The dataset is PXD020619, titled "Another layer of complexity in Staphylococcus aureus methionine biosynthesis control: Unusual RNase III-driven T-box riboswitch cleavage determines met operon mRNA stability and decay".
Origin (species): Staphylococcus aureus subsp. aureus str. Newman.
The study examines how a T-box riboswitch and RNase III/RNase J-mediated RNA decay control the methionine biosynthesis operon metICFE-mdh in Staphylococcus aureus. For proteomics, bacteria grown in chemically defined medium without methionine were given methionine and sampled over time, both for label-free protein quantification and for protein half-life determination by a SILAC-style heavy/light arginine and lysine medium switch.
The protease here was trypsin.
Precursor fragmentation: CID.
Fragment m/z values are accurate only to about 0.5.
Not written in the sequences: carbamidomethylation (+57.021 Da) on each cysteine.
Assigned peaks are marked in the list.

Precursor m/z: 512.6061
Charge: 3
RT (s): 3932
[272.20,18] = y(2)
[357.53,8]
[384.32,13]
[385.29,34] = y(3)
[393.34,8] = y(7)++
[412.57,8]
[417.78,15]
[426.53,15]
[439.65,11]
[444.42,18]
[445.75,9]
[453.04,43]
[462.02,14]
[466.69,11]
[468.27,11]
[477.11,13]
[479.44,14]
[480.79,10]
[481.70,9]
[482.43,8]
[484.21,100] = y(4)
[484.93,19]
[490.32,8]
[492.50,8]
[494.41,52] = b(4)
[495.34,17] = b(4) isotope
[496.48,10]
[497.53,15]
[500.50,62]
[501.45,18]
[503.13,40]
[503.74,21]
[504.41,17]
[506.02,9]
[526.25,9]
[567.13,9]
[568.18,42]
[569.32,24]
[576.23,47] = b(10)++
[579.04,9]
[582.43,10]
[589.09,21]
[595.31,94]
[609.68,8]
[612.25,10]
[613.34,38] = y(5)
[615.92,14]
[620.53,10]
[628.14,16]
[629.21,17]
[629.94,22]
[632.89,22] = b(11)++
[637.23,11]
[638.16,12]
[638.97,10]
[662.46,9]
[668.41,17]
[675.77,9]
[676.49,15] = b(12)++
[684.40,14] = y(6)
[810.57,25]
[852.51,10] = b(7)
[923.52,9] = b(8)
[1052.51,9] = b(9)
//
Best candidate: DK(+8.01)EIQETAEVLSR(+10.01)
Certainty: 99%
Elemental formula: C51[13C]12H108N12[15N]6O25; Monoisotopic mass: 1534.7958 Da; Error: +0.5 ppm; Source protein: ATP-dependent Clp protease ATP-binding subunit ClpL (clpL, Q99R88); Location: 104-116; Taxon: Staphylococcus aureus; Observed mass: 1534.796 Da; Stretches of unproven order: D1-I4, Q5-E6